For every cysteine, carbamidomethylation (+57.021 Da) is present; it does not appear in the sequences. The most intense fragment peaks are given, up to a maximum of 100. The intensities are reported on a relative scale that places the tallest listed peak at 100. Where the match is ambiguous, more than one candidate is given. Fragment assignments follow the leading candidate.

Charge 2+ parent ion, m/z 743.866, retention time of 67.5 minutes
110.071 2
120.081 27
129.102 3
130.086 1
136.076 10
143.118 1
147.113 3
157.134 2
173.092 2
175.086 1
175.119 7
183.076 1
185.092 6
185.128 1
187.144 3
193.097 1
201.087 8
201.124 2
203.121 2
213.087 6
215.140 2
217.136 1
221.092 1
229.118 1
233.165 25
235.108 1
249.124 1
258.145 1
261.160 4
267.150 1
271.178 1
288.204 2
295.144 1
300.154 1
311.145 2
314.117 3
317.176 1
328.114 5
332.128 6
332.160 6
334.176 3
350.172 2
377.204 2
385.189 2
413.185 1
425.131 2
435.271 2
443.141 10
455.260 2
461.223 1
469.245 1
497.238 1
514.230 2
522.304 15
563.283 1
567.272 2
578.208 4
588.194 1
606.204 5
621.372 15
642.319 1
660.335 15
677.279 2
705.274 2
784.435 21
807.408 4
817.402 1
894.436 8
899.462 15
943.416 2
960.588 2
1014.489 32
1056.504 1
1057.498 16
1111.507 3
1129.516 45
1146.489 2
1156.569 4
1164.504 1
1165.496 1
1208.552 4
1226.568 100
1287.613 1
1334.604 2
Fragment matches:
mz,ion
175.119,y1+ +R
288.204,y2+ +I
435.271,y3+ +F
522.304,y4+ +S
621.372,y5+ +V
784.435,y6+ +Y
899.462,y7+ +D
1014.489,y8+ +D
1129.516,y9+ +D
1226.568,y10+ +P
261.160,b2+ +FI
271.178,y2-NH3+
1111.507,y9-H2O+
1208.552,y10-H2O+
233.165,a2+
185.092,internal PD-CO
213.087,internal PD
235.108,internal SF
328.114,internal PDD
332.160,internal YVS-H2O
334.176,internal VSF
350.172,internal YVS
443.141,internal PDDD
497.238,internal YVSF
606.204,internal PDDDY
705.274,internal PDDDYV
120.081,imm F
136.076,imm Y
Interpretation: FIPDDDYVSFIR (99%)
Mods: none; Elemental formula: C70H99N15O21; Bonds covered: 10 of 11; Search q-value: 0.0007; Observed mass: 1485.717 Da; Peptide ends: one end was not made by the enzyme; Order taken from the database: F1-I2

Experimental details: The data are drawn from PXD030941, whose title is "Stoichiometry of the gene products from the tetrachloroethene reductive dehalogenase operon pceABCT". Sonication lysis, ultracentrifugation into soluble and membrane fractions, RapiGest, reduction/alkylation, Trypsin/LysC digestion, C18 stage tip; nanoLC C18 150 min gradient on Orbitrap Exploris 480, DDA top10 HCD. Proteins were subjected to digestion with trypsin. Note that the instrument was Orbitrap Exploris 480.